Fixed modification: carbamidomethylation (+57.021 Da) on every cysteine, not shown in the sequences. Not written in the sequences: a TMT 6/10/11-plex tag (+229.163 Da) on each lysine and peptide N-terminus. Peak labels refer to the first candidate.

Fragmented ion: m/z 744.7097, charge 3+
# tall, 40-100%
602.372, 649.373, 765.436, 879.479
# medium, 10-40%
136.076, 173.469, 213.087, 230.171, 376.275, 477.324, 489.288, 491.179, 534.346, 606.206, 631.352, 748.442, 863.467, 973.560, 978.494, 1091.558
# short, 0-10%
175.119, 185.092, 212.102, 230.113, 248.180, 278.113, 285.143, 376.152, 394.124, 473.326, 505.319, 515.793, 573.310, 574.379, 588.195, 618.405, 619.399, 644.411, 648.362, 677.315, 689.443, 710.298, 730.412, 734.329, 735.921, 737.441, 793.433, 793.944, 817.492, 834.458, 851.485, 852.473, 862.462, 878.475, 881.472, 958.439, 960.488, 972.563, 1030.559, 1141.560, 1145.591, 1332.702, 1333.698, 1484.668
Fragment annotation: y1+ at 376.275, y2+ at 477.324, y3+ at 534.346, y4+ at 649.373, y5+ at 748.442, y6+ at 863.467, y7+ at 978.494, y8+ at 1141.560, b3+ at 489.288, b4+ at 602.372, b5+ at 765.436, b6+ at 879.479, b8+ at 1091.558, b11+ at 1484.668, y7-H2O+ at 960.488, a4+ at 574.379, a5+ at 737.441, a6+ at 851.485, internal PD-CO at 185.092, internal NP at 212.102, internal PD at 213.087, internal YN at 278.113, internal PDY at 376.152, internal DYD at 394.124, internal PDYD at 491.179, internal PDYDD at 606.206, imm. Y at 136.076, intact tag at 230.171
Putative peptide: GTTLYNPDYDDVN(deam)GTK, 99%
Modified residues: deamidation on N13
Chemical formula: C92[13C]8H152N20[15N]2O35
Calculated monoisotopic mass: 2231.1000 Da
Precursor error: +3.3 ppm
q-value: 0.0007
Observed mass: 2231.107 Da

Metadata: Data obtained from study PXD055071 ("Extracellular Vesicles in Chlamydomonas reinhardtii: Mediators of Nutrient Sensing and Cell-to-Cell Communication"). Sampled organism(s): Chlamydomonas reinhardtii. Sample details: material: extracellular vesicles from culture medium. Proteins were proteolysed with trypsin. Spectra from Orbitrap Fusion, fragmentation method HCD.